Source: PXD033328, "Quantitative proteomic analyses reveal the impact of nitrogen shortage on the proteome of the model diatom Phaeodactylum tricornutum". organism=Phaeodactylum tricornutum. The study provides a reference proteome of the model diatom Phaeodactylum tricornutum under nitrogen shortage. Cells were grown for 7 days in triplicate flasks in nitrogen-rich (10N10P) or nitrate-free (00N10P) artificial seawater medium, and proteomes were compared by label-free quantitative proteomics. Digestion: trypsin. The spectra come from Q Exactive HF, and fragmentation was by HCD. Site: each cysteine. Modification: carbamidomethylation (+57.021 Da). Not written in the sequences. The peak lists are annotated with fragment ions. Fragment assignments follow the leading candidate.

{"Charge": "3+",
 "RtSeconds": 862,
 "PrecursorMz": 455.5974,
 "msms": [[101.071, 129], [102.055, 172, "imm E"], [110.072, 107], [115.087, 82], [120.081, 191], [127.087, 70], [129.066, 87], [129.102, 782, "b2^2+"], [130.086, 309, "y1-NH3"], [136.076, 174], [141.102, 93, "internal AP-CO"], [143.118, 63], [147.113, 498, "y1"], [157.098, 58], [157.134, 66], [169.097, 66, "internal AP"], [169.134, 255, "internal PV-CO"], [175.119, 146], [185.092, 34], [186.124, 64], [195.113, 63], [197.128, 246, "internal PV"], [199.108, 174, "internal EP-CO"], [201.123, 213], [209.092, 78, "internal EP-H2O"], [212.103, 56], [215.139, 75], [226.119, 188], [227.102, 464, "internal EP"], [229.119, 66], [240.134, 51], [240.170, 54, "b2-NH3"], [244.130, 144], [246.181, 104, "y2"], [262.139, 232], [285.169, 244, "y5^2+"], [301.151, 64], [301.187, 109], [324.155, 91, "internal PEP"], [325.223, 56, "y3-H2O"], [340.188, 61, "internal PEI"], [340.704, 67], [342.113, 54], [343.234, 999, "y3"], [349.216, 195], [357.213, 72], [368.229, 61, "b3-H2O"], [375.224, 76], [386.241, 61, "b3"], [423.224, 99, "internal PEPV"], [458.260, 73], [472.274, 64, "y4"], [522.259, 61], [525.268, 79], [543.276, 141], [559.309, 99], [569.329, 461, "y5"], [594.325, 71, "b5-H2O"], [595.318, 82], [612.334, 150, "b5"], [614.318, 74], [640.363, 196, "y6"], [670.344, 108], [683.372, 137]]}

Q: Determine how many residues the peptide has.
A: 12 residues long.

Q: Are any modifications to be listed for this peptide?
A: No, nothing to report.

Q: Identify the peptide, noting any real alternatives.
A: KKEPEIAPEPVK
Posterior probability: 0.99
Probable second peptide in the scan: KDLEGAQTM(+15.99)IDK [z=3] - 244.130 b2, 262.139 y2, 357.213 b3, 375.224 y3, 522.259 y4, 543.276 b5, 614.318 b6